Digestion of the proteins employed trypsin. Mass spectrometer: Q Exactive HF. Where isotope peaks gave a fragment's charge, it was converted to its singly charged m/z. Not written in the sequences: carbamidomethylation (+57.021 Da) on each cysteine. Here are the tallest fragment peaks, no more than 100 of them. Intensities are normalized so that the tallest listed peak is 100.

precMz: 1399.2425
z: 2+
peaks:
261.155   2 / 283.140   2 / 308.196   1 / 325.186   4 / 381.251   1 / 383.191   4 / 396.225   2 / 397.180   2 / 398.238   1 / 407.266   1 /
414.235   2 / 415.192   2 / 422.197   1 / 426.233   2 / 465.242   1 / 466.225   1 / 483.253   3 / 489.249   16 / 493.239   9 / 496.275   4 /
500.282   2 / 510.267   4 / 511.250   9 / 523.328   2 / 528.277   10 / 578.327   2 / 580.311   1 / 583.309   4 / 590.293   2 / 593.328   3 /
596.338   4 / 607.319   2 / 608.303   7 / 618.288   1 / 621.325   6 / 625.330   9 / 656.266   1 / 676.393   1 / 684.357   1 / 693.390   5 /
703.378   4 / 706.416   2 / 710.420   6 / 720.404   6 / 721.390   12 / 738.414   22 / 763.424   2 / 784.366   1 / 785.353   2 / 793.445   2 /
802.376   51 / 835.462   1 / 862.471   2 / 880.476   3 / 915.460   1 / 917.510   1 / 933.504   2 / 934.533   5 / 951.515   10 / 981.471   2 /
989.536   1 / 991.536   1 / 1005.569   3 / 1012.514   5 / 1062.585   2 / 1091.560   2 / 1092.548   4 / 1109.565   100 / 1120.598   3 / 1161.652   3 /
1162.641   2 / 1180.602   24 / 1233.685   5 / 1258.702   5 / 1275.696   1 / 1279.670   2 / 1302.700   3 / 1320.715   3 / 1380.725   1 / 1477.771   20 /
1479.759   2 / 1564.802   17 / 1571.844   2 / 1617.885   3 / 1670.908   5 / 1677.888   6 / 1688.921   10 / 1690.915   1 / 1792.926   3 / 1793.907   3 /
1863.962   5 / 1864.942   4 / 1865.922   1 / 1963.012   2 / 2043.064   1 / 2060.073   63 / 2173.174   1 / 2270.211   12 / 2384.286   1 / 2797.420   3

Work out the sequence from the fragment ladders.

Precursor at m/z 1399.2425 and 2+, hence neutral mass 2796.470 Da.

Series: y; read from: C-terminus; start: water plus a proton (19.018):
y2 261.155: +242.137 = a gap that may be E + L/I, or K + N (this step gives no order)
y4 489.249: +228.094 = a gap that may be D + L/I, or E + V, or M + P, or N + N (this step gives no order)
y5 618.288: +129.039 = E
y7 802.376: +184.088 = a gap that may be P + S (this step gives no order)
y8 915.460: +113.084 = L/I
y9 1012.514: +97.054 = P
y10 1109.565: +97.051 = P
y11 1180.602: +71.037 = A
y12 1279.670: +99.068 = V
y13 1380.725: +101.055 = T
y14 1477.771: +97.046 = P
y15 1564.802: +87.031 = S
y16 1677.888: +113.086 = L/I
y17 1792.926: +115.038 = D
y18 1863.962: +71.036 = A
y19 1963.012: +99.050 = V
y20 2060.073: +97.061 = P
y21 2173.174: +113.101 = L/I
y22 2270.211: +97.037 = P
The whole peptide (MH+) lies 527.27 above the last y ion, matching an unread stretch

With a proton (1.007) as the starting point, the b ladder from the N-terminus reads:
b(n) 414.235: +413.228 = an unread stretch
b(n) 528.277: +114.042 = N
b(n) 625.330: +97.053 = P
b(n) 738.414: +113.084 = L/I
b(n) 835.462: +97.048 = P
b(n) 934.533: +99.071 = V
b(n) 1005.569: +71.036 = A
b(n) 1120.598: +115.029 = D
b(n) 1233.685: +113.087 = L/I
b(n) 1320.715: +87.030 = S
b(n) 1617.885: +297.170 = an unread stretch
b(n) 1688.921: +71.036 = A

From these steps alone: [gap 413.228]NPLPVADLSPTVAPPL[gap 184.088]E[gap 228.094][gap 242.137]. Any L could be I.

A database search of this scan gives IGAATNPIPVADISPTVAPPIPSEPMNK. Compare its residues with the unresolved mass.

413.228 Da is IGAAT, whose residues add up to 413.227.
184.088 Da is PS, whose residues add up to 184.085.
228.094 Da is PM, whose residues add up to 228.093.
242.137 Da is NK, whose residues add up to 242.138.
The peptide's calculated mass is 2796.473 Da.

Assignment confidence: 0.99
Peak identities:
- 1109.565: y10
- 2060.073: y20
- 802.376: y7
- 1180.602: y11
- 738.414: b8
- 1477.771: y14
- 1564.802: y15
- 489.249: y4
- 721.390: b8-17
- 2270.211: y22
- 528.277: b6
- 1688.921: b18
- 511.250: b6-17
- 625.330: b7
- 608.303: b7-17
- 1677.888: y16
- 720.404: b8-18
- 621.325: internal PPIPSE
- 710.420: a8
- 1012.514: y9
- 934.533: b10
- 1233.685: b13
- 1670.908: b18-18
- 1863.962: y18
- 383.191: internal PVAD
- 583.309: internal PVADIS
- 510.267: b6-18
- 496.275: internal PVADI
- 325.186: internal NPI
- 1092.548: y10-17
- 1320.715: b14
- 1120.598: b12
- 1792.926: y17
- 1617.885: b17
- 593.328: internal PIPVAD
- 1005.569: b11
- 1302.700: b14-18
- 426.233: internal TNPI
- 1279.670: y12
- 785.353: y7-17
- 396.225: b5-18
- 1091.560: y10-18
- 607.319: b7-18
- 500.282: a6
- 261.155: y2
- 414.235: b5
- 1963.012: y19
- 917.510: b10-17
- 656.266: internal PSEPMN
- 308.196: internal PIP
- 784.366: y7-18
- 1380.725: y13
- 618.288: y5
- 2173.174: y21
- 835.462: b9
- 407.266: internal PIPV
- 381.251: internal IPVA
- 915.460: y8